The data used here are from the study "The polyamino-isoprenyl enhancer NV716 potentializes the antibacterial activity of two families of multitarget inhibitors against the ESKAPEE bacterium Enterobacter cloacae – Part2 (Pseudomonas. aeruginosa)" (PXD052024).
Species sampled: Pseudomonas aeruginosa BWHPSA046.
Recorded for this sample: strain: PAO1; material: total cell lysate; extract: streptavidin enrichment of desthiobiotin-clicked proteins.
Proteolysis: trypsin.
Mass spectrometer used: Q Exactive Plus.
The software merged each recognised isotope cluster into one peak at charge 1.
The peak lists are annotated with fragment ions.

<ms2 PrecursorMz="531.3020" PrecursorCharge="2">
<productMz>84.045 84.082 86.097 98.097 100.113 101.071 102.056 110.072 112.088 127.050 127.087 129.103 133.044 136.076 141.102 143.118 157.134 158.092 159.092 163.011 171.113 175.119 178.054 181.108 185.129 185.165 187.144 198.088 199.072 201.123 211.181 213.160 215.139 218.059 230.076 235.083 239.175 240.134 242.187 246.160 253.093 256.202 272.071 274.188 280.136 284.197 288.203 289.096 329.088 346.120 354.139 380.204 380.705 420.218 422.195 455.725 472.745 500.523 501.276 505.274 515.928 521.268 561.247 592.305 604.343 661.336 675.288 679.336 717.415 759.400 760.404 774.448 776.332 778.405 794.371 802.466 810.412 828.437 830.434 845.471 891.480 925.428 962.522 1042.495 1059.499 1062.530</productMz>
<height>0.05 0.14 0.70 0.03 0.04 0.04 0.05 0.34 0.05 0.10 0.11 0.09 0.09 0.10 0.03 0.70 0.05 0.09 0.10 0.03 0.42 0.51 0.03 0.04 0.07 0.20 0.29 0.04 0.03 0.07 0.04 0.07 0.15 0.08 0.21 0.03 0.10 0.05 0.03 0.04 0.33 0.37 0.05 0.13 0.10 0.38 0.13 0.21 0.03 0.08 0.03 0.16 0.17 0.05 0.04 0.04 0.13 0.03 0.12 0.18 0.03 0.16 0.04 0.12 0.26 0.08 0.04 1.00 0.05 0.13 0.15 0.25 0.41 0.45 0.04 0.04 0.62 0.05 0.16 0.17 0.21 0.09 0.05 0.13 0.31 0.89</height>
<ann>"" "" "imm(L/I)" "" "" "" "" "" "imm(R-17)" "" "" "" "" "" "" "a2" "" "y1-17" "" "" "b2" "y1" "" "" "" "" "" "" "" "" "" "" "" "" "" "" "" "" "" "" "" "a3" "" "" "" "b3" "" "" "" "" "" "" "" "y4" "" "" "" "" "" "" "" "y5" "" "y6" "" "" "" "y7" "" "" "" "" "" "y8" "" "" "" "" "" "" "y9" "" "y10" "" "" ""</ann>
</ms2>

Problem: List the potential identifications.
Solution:
  VALVSATGSTR, 0.99

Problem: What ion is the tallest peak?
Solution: That peak, m/z 679.336, is y7: the last 7 residues (SATGSTR), charge 1+.

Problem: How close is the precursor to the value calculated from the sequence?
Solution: The calculated m/z is 531.3011, so the error is +1.7 ppm.

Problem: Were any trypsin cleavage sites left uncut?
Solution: Missed cleavages: none.

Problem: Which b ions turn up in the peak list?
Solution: b2 and b3.